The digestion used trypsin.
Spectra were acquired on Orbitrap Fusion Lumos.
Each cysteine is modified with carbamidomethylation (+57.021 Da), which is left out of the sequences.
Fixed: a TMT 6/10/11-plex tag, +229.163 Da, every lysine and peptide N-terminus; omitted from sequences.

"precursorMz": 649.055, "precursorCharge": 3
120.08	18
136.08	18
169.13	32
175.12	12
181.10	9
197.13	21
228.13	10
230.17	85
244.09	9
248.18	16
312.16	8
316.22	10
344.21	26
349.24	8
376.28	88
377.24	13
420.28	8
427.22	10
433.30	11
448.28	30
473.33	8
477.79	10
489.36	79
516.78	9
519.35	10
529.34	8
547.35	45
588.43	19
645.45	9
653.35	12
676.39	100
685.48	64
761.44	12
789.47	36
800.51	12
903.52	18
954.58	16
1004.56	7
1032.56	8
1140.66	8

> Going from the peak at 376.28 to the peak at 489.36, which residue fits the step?
Gap: 113.08 | Match: leucine or isoleucine (L/I) | Residue mass: 113.08

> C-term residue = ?
Lysine, i.e. K.

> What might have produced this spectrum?
FAVELNELDPVLK
Confidence: almost certain, 99%

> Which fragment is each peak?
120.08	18 [immonium F]
136.08	18 [?]
169.13	32 [int(PV-28)]
175.12	12 [?]
181.10	9 [?]
197.13	21 [int(PV)]
228.13	10 [int(LN)]
230.17	85 [intact tag]
244.09	9 [int(NE)]
248.18	16 [?]
312.16	8 [int(DPV)]
316.22	10 [?]
344.21	26 [?]
349.24	8 [a1]
376.28	88 [y1]
377.24	13 [b1]
420.28	8 [a2]
427.22	10 [?]
433.30	11 [?]
448.28	30 [b2]
473.33	8 [?]
477.79	10 [?]
489.36	79 [y2]
516.78	9 [?]
519.35	10 [a3]
529.34	8 [?]
547.35	45 [b3]
588.43	19 [y3]
645.45	9 [?]
653.35	12 [?]
676.39	100 [b4]
685.48	64 [y4]
761.44	12 [?]
789.47	36 [b5]
800.51	12 [y5]
903.52	18 [b6]
954.58	16 [?]
1004.56	7 [a7]
1032.56	8 [b7]
1140.66	8 [?]

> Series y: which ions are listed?
y1, y2, y3, y4 and y5.

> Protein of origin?
Oxysterol-binding protein-related protein 6 (Osbpl6, Q8BXR9), residues 856 to 868.

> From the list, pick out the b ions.
b1, b2, b3, b4, b5, b6 and b7.